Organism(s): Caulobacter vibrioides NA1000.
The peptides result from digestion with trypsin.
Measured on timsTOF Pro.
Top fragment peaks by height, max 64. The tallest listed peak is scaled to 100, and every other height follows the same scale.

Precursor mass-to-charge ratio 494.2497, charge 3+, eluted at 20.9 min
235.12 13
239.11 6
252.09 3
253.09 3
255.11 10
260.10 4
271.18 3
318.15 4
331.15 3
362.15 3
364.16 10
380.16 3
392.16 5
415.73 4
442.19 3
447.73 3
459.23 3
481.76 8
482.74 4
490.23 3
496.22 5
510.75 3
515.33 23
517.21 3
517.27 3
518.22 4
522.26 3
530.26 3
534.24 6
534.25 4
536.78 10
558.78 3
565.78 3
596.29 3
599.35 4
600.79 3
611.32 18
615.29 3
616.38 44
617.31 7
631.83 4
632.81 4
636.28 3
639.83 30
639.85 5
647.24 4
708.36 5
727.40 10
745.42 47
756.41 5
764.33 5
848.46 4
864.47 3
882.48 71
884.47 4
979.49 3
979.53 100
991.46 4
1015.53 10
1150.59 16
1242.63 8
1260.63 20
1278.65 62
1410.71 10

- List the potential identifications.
  AMGAGNPHETGAVLR, 0.99

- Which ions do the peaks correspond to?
  y(5) 515.33
y(6) 616.38
y(7) 745.42
y(8) 882.48
y(9) 979.53
y(11) 1150.59
y(12)++ 611.32
y(13) 1278.65
y(13)++ 639.83
b(3) 260.10
b(4) 331.15
y(2)-NH3 271.18
y(6)-NH3 599.35
y(7)-H2O 727.40
y(8)-H2O 864.47
y(9)-NH3++ 481.76
y(13)-H2O 1260.63
int. PH 235.12
int. PHE 364.16

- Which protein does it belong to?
  Probable multidrug resistance protein NorM (norM, P58163), residues 96 to 110.

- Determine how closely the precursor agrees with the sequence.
  The deviation from the calculated m/z of 494.2490 is +1.4 ppm.